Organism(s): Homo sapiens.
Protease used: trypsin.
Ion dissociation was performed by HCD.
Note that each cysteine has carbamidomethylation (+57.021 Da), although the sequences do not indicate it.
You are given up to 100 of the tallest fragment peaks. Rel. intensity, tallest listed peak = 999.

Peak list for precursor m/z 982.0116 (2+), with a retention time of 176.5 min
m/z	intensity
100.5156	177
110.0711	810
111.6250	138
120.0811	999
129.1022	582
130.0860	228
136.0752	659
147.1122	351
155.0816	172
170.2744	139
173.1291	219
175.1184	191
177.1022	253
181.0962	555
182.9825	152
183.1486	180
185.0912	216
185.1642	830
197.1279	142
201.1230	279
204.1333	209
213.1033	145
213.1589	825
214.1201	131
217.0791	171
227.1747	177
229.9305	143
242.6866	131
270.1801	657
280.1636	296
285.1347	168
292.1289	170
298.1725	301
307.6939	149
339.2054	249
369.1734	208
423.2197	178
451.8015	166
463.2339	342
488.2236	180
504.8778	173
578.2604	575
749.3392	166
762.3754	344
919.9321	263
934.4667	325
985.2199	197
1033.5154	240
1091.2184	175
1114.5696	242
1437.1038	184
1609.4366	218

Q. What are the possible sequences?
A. VLGFSEPTVVTAALN(deam)CVGK
Confidence: 99%

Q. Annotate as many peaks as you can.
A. 120.0811 is imm F, 129.1022 is y_1-H2O, 130.0860 is y_1-NH3, 147.1122 is y_1, 185.1642 is a_2, 204.1333 is y_2, 213.1589 is b_2, 270.1801 is b_3, 280.1636 is internal PTV-H2O, 292.1289 is internal GFS, 298.1725 is internal PTV, 463.2339 is y_4, 578.2604 is y_5, 762.3754 is y_7, 934.4667 is y_9, 1033.5154 is y_10

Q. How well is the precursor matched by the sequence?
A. Since the calculated m/z is 982.0139, the error works out to -2.3 ppm.

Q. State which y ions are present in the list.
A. y1, y2, y4, y5, y7, y9 and y10.

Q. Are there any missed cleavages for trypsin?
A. Count: 0.

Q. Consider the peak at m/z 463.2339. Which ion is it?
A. The ion at m/z 463.2339 is y_4, corresponding to the last 4 residues (CVGK), charge 1+.